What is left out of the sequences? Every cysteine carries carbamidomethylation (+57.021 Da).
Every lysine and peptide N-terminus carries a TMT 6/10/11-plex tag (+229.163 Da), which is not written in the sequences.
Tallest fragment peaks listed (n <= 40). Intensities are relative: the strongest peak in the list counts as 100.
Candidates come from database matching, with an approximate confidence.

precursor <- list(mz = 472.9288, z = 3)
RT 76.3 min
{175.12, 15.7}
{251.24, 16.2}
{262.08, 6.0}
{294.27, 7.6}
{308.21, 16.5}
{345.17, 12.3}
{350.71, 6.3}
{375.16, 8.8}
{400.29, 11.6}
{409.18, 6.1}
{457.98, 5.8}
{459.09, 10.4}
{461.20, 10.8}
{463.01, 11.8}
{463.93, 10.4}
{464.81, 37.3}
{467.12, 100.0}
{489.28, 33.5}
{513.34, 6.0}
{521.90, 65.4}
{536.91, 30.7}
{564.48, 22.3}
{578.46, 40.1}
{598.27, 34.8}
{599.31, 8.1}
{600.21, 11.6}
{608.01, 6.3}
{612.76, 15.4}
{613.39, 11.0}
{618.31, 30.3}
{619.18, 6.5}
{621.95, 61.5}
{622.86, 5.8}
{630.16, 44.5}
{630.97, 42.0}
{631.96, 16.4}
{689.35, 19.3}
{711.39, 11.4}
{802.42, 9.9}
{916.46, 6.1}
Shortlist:
1. DRNLAENISR, probability 0.99
Calculated monoisotopic mass: 1415.7684 Da
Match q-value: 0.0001
Observed mass: 1415.765 Da
Peptide ends: one end was not made by the enzyme
Order not shown by the fragments: none
Fragment ions:
- y1 +R, 175.12
- y2 +S, 262.08
- y3 +I, 375.16
- y4 +N, 489.28
- y5 +E, 618.31
- y6 +A, 689.35
- y7 +L, 802.42
- y8 +N, 916.46
- y8(2+), 459.09
- y9(2+) +R, 536.91
- b2(2+) +DR, 251.24
- b3(2+) +N, 308.21
- b5(2+) +LA, 400.29
- b6(2+) +E, 464.81
- b7(2+) +N, 521.90
- b8(2+) +I, 578.46
- b9(2+) +S, 621.95
- b3-NH3, 598.27
- b4-NH3, 711.39
- b9-H2O(2+), 612.76
- b1 or y6(2+), 345.17
- precursor-H2O(3+), 467.12
- b3-NH3 M+1, 599.31
- y5 M+1, 619.18

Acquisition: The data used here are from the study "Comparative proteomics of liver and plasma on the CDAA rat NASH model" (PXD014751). The specimen is from Rattus norvegicus. The sample: strain: Han Wistar (RjHan:WI); time: 12 weeks on diet; diet: CDAA and CSAA animals mixed in one TMT plex. Protease for the digest: trypsin. How were the spectra acquired? On Orbitrap Fusion Lumos, using CID. Fragment masses are of low resolution, good to about 0.5 m/z.